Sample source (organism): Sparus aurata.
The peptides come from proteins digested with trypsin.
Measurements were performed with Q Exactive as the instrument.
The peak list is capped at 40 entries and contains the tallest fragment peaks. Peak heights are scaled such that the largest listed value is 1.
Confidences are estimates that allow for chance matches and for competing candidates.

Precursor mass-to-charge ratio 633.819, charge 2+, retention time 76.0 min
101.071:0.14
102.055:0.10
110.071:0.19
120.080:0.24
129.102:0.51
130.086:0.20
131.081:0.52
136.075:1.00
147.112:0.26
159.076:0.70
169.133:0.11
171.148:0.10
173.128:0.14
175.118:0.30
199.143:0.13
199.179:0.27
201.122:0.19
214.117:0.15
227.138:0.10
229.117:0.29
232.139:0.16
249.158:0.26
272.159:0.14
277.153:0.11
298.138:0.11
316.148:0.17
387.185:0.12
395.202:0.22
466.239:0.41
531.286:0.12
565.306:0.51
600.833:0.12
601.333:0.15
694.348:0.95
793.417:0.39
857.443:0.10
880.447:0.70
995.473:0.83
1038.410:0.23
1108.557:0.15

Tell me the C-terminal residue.
R = arginine.

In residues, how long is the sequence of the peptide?
The peptide has 12 residues.

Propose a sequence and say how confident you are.
SALDSVEVAYGR [99%]

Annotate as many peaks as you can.
Imm-E (102.055), a2 (131.081), Imm-Y (136.075), b2 (159.076), y1 (175.118), internal-LD-CO (201.122), internal-LD (229.117), y2 (232.139), b3 (272.159), internal-LDS-H2O (298.138), internal-LDS (316.148), b4 (387.185), y3 (395.202), y4 (466.239), y5 (565.306), y6 (694.348), y7 (793.417), y8 (880.447), y9 (995.473), y10 (1108.557)

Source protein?
Nuclear pore complex protein Nup93 (NUP93, A0A671V5B0), residues 176 to 187.

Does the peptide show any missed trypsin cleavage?
No site was missed.

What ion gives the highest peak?
Assignment for m/z 136.075: Imm-Y, i.e. the immonium ion of tyrosine.

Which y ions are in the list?
y1, y2, y3, y4, y5, y6, y7, y8, y9 and y10.